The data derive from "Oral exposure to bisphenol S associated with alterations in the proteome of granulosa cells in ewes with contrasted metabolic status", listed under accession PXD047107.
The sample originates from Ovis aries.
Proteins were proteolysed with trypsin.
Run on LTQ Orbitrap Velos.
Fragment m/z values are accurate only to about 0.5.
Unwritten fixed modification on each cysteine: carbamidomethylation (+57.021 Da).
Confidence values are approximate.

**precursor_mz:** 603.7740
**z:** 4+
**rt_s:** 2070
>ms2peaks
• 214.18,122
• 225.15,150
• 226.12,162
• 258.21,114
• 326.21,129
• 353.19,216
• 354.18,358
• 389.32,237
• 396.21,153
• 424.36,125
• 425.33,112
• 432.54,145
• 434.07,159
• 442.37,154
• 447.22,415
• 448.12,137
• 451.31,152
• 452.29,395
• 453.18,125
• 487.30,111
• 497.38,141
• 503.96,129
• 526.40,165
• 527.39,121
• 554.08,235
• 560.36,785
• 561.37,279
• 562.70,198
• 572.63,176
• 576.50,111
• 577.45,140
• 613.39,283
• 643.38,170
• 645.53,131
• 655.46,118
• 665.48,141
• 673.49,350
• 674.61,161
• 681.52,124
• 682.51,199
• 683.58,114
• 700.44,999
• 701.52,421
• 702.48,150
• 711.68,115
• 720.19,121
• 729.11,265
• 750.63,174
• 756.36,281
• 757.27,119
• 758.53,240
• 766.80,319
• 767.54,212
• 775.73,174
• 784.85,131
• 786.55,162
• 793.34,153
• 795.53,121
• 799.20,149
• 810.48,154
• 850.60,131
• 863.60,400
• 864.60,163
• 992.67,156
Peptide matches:
- QNQVKDNENVVNEYSSHLEK plus a calcium ion in place of two protons (+37.947 Da), site not determined, 0.90
Precursor neutral mass: 2411.067 Da
Fragment matches: b2-H2O+ = 225.15, b2-NH3+ = 226.12, y2-H2O+ = 258.21, b3-H2O+ = 353.19, b3-NH3+ = 354.18, y3+ = 389.32, b4-H2O+ = 452.29, b4-H2O+ isotope = 453.18, y4+ = 526.40, y5+ = 613.39, y6+ = 700.44, y6+ isotope = 701.52, y13++ = 793.34, b7-NH3+ = 810.48, y14++ = 850.60, y7+ = 863.60, y7+ isotope = 864.60, y8+ = 992.67